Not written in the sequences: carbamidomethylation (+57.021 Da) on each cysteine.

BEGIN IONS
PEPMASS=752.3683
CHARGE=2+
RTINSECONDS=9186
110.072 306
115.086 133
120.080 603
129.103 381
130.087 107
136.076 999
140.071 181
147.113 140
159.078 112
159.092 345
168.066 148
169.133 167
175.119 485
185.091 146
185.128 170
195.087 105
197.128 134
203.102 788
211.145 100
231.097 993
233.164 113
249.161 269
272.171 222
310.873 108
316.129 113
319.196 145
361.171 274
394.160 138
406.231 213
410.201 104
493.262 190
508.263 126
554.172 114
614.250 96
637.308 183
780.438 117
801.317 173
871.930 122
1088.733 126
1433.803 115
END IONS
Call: TEYLEDFLSSTAK
Confidence: almost certain, 99%
Mods: none | Elemental formula: C67H102N14O25 | Explained intensity: 51% | Bonds covered: 6 of 12 | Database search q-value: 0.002 | Precursor neutral mass: 1502.722 Da | Peptide ends: one end was not made by the enzyme
Ion assignments:
* 120.080 = imm. F
* 129.103 = y1-H2O
* 130.087 = y1-NH3
* 136.076 = imm. Y
* 147.113 = y1
* 203.102 = a2
* 231.097 = b2
* 319.196 = y3
* 394.160 = b3
* 406.231 = y4
* 493.262 = y5
* 637.308 = y11++

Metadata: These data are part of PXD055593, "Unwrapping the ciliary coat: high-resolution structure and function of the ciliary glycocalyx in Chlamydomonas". The material is from Chlamydomonas reinhardtii. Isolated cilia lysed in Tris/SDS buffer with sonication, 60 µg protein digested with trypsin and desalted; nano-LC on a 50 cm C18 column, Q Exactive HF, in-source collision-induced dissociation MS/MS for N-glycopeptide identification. Conditions of this sample: strain: M32; genotype: wild type; material: isolated cilia. Digestion was done with trypsin. Fragment spectra were generated by HCD and measured on Q Exactive HF.